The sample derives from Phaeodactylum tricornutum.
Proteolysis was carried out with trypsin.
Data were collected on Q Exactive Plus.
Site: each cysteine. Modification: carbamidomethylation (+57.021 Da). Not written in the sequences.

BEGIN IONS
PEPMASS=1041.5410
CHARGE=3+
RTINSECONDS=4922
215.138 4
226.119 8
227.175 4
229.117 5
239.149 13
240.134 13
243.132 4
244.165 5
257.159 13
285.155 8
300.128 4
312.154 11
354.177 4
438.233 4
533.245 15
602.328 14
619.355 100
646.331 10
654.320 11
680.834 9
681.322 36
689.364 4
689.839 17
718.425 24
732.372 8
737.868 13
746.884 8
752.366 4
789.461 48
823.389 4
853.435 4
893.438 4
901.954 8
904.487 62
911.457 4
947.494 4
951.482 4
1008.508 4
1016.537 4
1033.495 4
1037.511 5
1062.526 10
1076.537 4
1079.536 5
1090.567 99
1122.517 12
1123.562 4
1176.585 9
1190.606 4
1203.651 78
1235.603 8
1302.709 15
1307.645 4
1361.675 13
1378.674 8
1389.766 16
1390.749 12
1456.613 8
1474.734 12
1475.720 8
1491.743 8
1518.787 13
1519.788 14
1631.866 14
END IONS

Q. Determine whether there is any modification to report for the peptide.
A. No, none to report.

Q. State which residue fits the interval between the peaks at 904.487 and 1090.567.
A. The match is tryptophan (W): gap 186.080, residue mass 186.079.

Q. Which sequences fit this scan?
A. QKPTPQQEAAGGNAILESVLWDAVPAYLR (prob. 0.90)

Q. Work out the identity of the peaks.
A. y5 at 619.355, y6 +V at 718.425, y7 +A at 789.461, y8 +D at 904.487, y9 +W at 1090.567, y10 +L at 1203.651, y10^2+ at 602.328, y11 +V at 1302.709, y12 +S at 1389.766, y13 +E at 1518.787, y14 +L at 1631.866, b2 +QK at 257.159, b9 at 1008.508, b10 +A at 1079.536, b13 +GGN at 1307.645, b13^2+ at 654.320, b14 +A at 1378.674, b14^2+ at 689.839, b15 +I at 1491.743, b28^2+ at 1474.734, b2-18 at 239.149, b2-17 at 240.134, b4-17 at 438.233, b10-17 at 1062.526, b12-17 at 1176.585, b14-18^2+ at 680.834, b14-17^2+ at 681.322, b15-17^2+ at 737.868, b18-18^2+ at 901.954, b19-18^2+ at 951.482, internal LE-28 at 215.138, internal PQ at 226.119, internal IL at 227.175, internal LE at 243.132, internal AGGN at 300.128, internal PQQ at 354.177, y13 isotope at 1519.788

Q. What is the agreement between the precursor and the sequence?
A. The mass error is -5.9 ppm, as the calculated m/z is 1041.5472.

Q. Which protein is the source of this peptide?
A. phosphoenolpyruvate carboxylase (ptpepc1, F1SXA1), residues 276 to 304.